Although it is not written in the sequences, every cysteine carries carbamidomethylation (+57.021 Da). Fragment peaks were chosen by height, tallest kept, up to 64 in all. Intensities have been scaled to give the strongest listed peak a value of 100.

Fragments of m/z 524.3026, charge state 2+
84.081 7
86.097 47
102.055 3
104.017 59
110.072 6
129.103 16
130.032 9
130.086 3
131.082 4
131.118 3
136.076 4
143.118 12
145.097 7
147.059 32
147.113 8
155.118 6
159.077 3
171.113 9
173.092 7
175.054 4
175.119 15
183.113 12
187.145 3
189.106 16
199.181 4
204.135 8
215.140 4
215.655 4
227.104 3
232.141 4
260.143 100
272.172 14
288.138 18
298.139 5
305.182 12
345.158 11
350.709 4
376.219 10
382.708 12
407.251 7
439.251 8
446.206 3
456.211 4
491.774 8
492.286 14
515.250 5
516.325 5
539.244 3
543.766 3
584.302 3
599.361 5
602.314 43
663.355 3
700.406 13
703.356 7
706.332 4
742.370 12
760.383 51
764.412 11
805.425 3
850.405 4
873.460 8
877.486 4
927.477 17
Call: GLITM[Oxidation]VNKR [99%]
Mods: oxidation on M5
Elemental formula: C44H82N14O13S
Precursor mass error: -0.0 ppm
Backbone bonds with an ion: 5 of 8
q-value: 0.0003
Observed mass: 1046.591 Da
Residues whose order the peaks leave open: G1-L2, V6-K8
Peak assignments: 84.081: Imm-K-NH3 | 86.097: Imm-L/I | 143.118: a2 | 171.113: b2 | 175.119: y1 | 350.709: y6-CH4SO^2+ | 382.708: y6^2+ | 407.251: y7-CH4SO^2+ | 439.251: y7^2+ | 516.325: y4 | 599.361: y5-CH4SO | 663.355: y5 | 700.406: y6-CH4SO | 764.412: y6 | 877.486: y7

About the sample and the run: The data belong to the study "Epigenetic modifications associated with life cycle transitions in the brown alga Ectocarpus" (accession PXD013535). Source species: Ectocarpus siliculosus. Experimental condition: strain: Ec32; material: histones from isolated nuclei; extract: acid-extracted histones, SDS-PAGE gel band, protease digest. Protease for the digest: trypsin. MS instrument: Q Exactive HF-X | fragmentation: HCD.